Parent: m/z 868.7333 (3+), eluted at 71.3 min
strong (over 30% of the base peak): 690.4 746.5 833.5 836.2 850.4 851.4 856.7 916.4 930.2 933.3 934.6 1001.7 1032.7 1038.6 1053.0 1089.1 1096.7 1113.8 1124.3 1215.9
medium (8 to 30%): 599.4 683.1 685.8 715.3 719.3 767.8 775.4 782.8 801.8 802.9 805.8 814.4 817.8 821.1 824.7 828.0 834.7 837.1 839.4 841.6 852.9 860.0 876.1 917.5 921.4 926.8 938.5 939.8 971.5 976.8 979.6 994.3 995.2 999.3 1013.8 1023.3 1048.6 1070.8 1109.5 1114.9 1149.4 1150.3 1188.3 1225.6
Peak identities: y5 at 599.4, y6 at 746.5, y7 at 833.5, y9 at 1048.6, y12++ at 690.4, b10 at 1096.7, b11 at 1225.6, b17++ at 930.2, b20++ at 1113.8, b22++ at 1215.9
Possible sequences:
#1 LGLNDSSFVYETETSQSFGYGFR, 90%
Monoisotopic mass: 2603.1816 Da; Bond coverage: 8 of 22; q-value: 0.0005; Precursor neutral mass: 2603.178 Da; Residues the ladder does not order: L1-Y10, T12-T14, S15-Q16, G19-Y20, G21-F22

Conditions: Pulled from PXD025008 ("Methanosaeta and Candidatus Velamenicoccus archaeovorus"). The sample: run type: fraction series; organism: Methanosaeta and Candidatus Velamenicoccus archaeovorus (enrichment culture); material: cells; medium: methanogenic medium with limonene as carbon source; fraction: gel slice 01. Proteolysis was carried out with trypsin. The measurements used LTQ Orbitrap Velos as the mass spectrometer and CID for fragmentation. Fragment masses are of low resolution, good to about 0.5 m/z.